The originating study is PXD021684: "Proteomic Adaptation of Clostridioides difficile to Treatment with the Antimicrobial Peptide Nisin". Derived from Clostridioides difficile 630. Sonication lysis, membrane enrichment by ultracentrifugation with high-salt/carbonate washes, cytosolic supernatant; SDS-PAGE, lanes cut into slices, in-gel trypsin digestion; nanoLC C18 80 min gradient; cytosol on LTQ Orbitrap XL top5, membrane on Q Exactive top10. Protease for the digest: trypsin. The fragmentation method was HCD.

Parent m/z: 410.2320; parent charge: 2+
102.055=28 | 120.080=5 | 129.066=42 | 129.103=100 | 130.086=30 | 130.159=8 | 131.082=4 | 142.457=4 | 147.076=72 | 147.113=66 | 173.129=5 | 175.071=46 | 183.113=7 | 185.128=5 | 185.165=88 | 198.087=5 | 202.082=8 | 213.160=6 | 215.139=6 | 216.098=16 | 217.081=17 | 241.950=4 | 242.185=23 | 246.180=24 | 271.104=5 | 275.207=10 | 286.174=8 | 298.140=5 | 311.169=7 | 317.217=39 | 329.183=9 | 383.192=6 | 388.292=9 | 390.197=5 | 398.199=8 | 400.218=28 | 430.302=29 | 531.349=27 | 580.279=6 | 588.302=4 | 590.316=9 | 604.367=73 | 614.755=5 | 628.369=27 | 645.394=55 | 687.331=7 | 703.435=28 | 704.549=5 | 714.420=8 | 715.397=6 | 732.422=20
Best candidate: SSNTIAVK [firm]
Elemental formula: C34H62N10O13
Monoisotopic mass: 818.4498 Da
Matched intensity: 61%
Bonds covered: 7 of 7
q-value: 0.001
Protein: Penicillin-binding protein 1A (CD630_07810, Q189X7)
Location: 546-553
Organism: Clostridioides difficile
Neutral mass: 818.449 Da
Order taken from the database: none
Marked peaks:
* 129.103 = y1-H2O
* 130.086 = y1-NH3
* 147.076 = a2
* 147.113 = y1
* 175.071 = b2
* 185.128 = int IA
* 198.087 = int NT-H2O
* 202.082 = int SN
* 215.139 = int TI
* 216.098 = int NT
* 246.180 = y2
* 271.104 = b3-H2O
* 286.174 = int TIA
* 311.169 = int NTI-H2O
* 317.217 = y3
* 329.183 = int NTI
* 400.218 = int NTIA
* 430.302 = y4
* 531.349 = y5
* 628.369 = y6-NH3
* 645.394 = y6
* 714.420 = y7-H2O
* 715.397 = y7-NH3
* 732.422 = y7